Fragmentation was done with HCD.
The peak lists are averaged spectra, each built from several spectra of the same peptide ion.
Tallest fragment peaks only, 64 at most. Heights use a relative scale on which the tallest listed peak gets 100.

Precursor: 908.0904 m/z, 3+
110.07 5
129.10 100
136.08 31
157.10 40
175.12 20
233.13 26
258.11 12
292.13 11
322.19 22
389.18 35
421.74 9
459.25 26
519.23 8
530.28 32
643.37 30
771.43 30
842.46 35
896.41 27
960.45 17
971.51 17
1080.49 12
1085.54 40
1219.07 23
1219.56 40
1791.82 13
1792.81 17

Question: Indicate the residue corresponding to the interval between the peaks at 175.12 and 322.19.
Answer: The spacing comes out at 147.07. That corresponds to phenylalanine (F), residue mass 147.07.

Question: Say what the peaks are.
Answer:
a2: 129.10
b2: 157.10
y20 2+ isotope: 1219.56
y7: 842.46
int. PYQ: 389.18
y4: 530.28
Y immonium: 136.08
y6: 771.43
y5: 643.37
y15 2+: 896.41
y3: 459.25
y20 2+: 1219.07
y2: 322.19
y1: 175.12
y16 2+: 960.45
y15 isotope: 1792.81
y8: 971.51
y15: 1791.82
int. QE: 258.11
y18-NH3 2+: 1080.49
int. YQ: 292.13
y7 2+: 421.74
H immonium: 110.07

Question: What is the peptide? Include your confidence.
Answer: GVEPYQEKPGEEYMNEAQLAHFR
Confidence: 99%

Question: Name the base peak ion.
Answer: The signal at m/z 129.10 corresponds to a2, namely the first 2 residues (GV), charge 1+, minus CO.

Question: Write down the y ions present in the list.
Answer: y1, y2, y3, y4, y5, y6, y7, y8, y15, y16 and y20.

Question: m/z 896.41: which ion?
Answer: The peak at m/z 896.41 is assigned to y15 2+, which represents the last 15 residues (PGEEYMNEAQLAHFR), charge 2+.